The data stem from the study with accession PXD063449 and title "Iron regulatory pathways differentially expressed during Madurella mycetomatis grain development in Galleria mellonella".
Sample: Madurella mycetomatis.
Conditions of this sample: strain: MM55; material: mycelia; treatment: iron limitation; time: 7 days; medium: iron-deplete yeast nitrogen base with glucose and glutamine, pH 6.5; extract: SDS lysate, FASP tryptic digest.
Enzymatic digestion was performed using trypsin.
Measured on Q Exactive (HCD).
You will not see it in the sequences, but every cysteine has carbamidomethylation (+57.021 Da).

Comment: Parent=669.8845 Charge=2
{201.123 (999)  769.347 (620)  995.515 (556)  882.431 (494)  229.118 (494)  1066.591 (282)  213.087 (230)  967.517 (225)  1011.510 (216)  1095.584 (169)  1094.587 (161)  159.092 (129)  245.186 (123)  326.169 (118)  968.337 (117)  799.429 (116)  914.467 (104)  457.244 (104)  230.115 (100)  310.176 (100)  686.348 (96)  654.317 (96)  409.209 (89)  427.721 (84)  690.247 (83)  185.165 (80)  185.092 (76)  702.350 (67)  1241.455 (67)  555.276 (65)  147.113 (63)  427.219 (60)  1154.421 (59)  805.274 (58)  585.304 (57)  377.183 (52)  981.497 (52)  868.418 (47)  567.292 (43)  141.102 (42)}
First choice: GPVREDDILVLL [strong]
Modifications: none; Calculated mass: 1337.7555 Da; Intensity explained: 40%; Bond coverage: 5 of 11; Protein: 40S ribosomal protein S28 (MMYC01_201880, A0A175WBA6); Residues: 47-58; Neutral mass: 1337.754 Da
Assigned peaks:
b7	769.347
b9	995.515
b8	882.431
a10	1066.591
a9	967.517
b10 13C	1095.584
b10	1094.587
y2	245.186
b6	654.317